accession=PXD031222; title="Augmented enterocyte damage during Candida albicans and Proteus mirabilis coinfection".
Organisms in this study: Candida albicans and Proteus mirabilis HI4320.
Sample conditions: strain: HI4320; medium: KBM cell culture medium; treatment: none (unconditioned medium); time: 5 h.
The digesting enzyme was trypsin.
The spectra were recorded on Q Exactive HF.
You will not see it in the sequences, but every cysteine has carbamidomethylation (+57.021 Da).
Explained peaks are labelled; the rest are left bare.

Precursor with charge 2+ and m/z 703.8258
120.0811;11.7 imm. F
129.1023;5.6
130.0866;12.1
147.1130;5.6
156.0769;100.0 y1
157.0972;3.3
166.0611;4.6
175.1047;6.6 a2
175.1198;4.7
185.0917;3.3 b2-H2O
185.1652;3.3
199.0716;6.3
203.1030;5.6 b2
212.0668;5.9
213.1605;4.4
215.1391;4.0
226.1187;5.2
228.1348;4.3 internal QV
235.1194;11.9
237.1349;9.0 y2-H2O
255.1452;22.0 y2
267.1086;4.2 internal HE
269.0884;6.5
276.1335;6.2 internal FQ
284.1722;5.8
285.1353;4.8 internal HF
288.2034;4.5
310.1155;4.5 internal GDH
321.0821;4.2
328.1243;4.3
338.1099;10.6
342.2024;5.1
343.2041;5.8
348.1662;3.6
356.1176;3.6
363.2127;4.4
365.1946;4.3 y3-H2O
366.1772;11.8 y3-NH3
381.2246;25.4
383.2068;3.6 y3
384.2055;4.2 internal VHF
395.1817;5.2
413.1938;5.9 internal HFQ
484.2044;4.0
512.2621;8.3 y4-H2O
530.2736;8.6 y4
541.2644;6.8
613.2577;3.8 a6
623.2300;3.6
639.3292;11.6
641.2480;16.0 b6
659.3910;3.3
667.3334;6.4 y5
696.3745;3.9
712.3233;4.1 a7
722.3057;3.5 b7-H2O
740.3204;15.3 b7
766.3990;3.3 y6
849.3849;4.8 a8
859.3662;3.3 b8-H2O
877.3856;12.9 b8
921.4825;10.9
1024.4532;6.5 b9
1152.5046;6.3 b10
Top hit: TTGDHEVHFQVH
Chance of being right: 99%
Modifications: none
Calculated mass: 1405.6375 Da
Precursor error: -0.3 ppm
Matched intensity: 60%
Bonds covered: 7 of 11
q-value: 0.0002
Neutral mass: 1405.637 Da
Termini: one end was not made by the enzyme
Order not fixed by the main ion series: G3-E6